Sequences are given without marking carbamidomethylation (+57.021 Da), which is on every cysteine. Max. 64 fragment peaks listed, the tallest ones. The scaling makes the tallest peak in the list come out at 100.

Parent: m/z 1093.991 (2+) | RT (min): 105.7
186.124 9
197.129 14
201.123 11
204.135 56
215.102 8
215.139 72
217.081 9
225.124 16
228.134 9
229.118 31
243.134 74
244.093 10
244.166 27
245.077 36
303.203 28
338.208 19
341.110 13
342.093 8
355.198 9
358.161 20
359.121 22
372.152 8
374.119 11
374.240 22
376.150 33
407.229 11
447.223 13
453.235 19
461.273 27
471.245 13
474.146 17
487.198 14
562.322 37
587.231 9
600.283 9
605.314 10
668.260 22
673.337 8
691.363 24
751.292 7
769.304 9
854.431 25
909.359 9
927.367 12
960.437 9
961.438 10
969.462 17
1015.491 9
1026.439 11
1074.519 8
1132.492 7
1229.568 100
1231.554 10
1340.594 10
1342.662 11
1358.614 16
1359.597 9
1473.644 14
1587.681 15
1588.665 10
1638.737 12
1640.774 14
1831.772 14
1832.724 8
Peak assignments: y2 +GK = 204.135, y3 +V = 303.203, y4 +A = 374.240, y5 +S = 461.273, y6 +T = 562.322, y7 +E = 691.363, y8 +Y = 854.431, y9 +D = 969.462, y11 +PY = 1229.568, y12 +E = 1358.614, y13 +D = 1473.644, y14 +N = 1587.681, y16 +DE = 1831.772, b2 +EL = 243.134, b4 +LD = 471.245, b5 +E = 600.283, y2-H2O = 186.124, y12-H2O = 1340.594, b2-H2O = 225.124, b3-H2O = 338.208, b4-H2O = 453.235, a2 = 215.139, internal LD-CO = 201.123, internal DE-CO = 217.081, internal AVG = 228.134, internal LD = 229.118, internal EN = 244.093, internal DE = 245.077, internal DEN-H2O = 341.110, internal LDE = 358.161, internal DEN = 359.121, internal PYD = 376.150, internal DEND = 474.146, internal PYDYE = 668.260, internal PYDYET = 769.304
Sequence: ELLDENDEPYDYETSAVGK (confidence 0.99)
Elemental formula: C94H139N21O39; Matched intensity: 74%; Bonds covered: 15 of 18; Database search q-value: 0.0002; Taxon: Caenorhabditis elegans; Measured neutral mass: 2185.967 Da; Residues whose order the peaks leave open: E1-L2, P9-Y10, G18-K19

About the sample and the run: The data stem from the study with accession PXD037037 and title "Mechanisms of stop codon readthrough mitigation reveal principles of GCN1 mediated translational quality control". The study's record names Caenorhabditis elegans and Homo sapiens. Digested with trypsin. The fragmentation method was HCD, and the measurements were made on Q Exactive HF.